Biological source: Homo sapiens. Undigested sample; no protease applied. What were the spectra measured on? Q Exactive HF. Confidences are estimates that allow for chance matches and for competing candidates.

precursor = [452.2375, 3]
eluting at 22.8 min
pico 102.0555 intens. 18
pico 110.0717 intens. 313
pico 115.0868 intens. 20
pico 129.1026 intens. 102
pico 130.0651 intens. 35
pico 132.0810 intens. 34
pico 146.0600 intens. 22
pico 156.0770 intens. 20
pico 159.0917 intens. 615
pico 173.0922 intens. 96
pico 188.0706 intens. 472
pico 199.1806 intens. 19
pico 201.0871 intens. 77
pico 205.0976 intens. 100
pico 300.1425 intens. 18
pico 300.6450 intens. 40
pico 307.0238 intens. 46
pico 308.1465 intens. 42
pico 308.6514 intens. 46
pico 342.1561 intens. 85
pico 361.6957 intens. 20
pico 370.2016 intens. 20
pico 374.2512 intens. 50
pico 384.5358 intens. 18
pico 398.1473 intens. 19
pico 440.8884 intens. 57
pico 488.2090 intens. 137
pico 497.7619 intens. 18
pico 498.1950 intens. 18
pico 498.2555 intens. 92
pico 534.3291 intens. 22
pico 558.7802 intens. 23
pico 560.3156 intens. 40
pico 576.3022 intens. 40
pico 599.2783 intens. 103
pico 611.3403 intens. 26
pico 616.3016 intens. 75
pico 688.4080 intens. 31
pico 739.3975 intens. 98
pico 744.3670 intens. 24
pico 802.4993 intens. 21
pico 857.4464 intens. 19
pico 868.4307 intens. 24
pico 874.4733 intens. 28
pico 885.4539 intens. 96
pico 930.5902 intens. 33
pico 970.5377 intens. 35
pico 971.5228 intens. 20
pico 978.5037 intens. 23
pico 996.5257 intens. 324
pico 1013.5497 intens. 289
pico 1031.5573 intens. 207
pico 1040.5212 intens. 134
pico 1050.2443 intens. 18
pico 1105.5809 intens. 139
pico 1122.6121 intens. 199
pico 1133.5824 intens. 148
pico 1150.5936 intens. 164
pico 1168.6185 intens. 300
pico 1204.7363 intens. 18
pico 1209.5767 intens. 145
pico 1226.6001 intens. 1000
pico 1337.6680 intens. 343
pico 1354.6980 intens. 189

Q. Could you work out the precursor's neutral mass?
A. 1353.691 Da, i.e. (m/z − 1.00728) × 3.

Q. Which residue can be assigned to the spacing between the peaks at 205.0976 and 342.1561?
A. The interval measures 137.0585 and matches histidine (H), residue mass 137.0589.

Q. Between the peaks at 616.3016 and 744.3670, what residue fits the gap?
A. The residue matching the gap of 128.0654 is glutamine (Q), residue mass 128.0586.

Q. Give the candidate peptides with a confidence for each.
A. KSREDQLRHW (99%)

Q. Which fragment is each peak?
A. 1226.6001 is y9, 159.0917 is immonium W, 996.5257 is b8-NH3, 110.0717 is immonium H, 1013.5497 is b8, 1122.6121 is a9, 1354.6980 is prec, 1150.5936 is b9, 1133.5824 is b9-NH3, 1209.5767 is y9-NH3, 488.2090 is internal-SRED, 599.2783 is b5-NH3, 205.0976 is y1, 739.3975 is y5, 498.2555 is y3, 342.1561 is y2, 616.3016 is b5, 308.6514 is b5 2+, 611.3403 is y4, 744.3670 is b6, 361.6957 is y5-NH3 2+, 370.2016 is y5 2+, 857.4464 is b7, 300.1425 is b5-NH3 2+, 102.0555 is immonium E

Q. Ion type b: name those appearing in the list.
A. b5, b6, b7, b8 and b9.

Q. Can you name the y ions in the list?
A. y1, y2, y3, y4, y5 and y9.

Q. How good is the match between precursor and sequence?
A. Calculated m/z 452.2373 implies an error of +0.4 ppm.

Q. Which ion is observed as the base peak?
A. m/z 1226.6001 is identified as y9, representing the last 9 residues (SREDQLRHW), charge 1+.